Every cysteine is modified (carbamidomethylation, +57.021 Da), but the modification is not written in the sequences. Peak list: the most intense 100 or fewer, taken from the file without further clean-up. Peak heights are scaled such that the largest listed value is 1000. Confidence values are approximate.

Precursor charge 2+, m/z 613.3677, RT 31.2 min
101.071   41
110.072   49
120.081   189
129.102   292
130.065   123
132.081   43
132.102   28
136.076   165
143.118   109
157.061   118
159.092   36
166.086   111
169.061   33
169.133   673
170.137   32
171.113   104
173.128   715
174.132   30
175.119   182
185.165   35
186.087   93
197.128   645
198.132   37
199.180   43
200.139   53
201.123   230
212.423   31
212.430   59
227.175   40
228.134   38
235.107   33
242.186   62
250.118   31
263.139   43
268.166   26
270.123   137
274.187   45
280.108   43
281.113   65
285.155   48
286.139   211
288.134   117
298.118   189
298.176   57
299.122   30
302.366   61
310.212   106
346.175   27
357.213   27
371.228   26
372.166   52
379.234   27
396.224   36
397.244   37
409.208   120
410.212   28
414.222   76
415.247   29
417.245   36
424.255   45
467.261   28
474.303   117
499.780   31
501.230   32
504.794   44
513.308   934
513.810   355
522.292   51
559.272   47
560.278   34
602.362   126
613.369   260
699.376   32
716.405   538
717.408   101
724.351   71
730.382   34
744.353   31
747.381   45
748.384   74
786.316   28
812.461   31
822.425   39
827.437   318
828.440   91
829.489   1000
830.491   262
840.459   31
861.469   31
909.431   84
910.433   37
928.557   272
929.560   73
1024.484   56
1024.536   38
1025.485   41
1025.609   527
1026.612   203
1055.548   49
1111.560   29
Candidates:
* SLPVINQSLVR (confidence 99%)
Mods: none
Mass error: +1.5 ppm
Share of listed intensity explained: 63%
Observed mass: 1224.721 Da
Cleavage: one end was not made by the enzyme
Identified fragments:
ion	m/z
immonium Q	101.071
internal PV-CO	169.133
internal PV-CO iso1	170.137
a2	173.128
a2 iso1	174.132
y1	175.119
internal PV	197.128
internal PV iso1	198.132
internal IN-CO	200.139
b2	201.123
internal IN	228.134
y2	274.187
b3	298.176
internal LPV	310.212
b4-H2O	379.234
b4	397.244
y7^2	415.247
internal PVIN	424.255
y4	474.303
y9-NH3^2	504.794
y9^2	513.308
y9^2 iso1	513.810
y5	602.362
precursor^2	613.369
y6-NH3	699.376
y6	716.405
y6 iso1	717.408
y7-NH3	812.461
y7	829.489
y7 iso1	830.491
y8	928.557
y8 iso1	929.560
y9	1025.609
y9 iso1	1026.612

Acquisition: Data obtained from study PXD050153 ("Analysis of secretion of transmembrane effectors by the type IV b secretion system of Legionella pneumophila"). Material from Legionella pneumophila was analysed. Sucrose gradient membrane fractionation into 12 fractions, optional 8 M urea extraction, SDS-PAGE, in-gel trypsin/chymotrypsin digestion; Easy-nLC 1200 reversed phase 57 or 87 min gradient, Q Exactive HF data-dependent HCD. Digestion of the proteins employed trypsin. Fragmentation: HCD.